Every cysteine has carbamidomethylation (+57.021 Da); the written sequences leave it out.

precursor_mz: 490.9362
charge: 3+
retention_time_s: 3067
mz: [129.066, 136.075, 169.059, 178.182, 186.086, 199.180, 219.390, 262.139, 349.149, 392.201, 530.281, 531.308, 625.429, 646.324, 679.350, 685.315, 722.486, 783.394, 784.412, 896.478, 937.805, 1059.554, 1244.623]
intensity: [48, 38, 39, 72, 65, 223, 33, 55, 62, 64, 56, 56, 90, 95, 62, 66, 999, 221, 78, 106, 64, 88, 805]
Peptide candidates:
1) LIGQYLHDVGLDK | near certain, 99%
Modifications: none | Share of listed intensity explained: 57% | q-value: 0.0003 | From protein: WD repeat-containing protein 26 homolog (CG7611, Q7K0L4) | Position in protein: 103-115 | Measured neutral mass: 1469.787 Da | Residues the ladder does not order: G3-Q4, V9-L11, D12-K13
Identified fragments:
ion	m/z
y2	262.139
y5	531.308
y6	646.324
y7	783.394
y7++	392.201
y8	896.478
y9	1059.554
y9++	530.281
y11	1244.623
y12++	679.350
a2	199.180
int(GQ)	186.086
int(GQY)	349.149
Y immonium	136.075

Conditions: This one is from Drosophila melanogaster. Recorded for this sample: strain: S2 cells; material: nuclear extract; extract: immunoprecipitation eluate. Digestion enzyme: trypsin. The mass spectrometer was Orbitrap Fusion Lumos.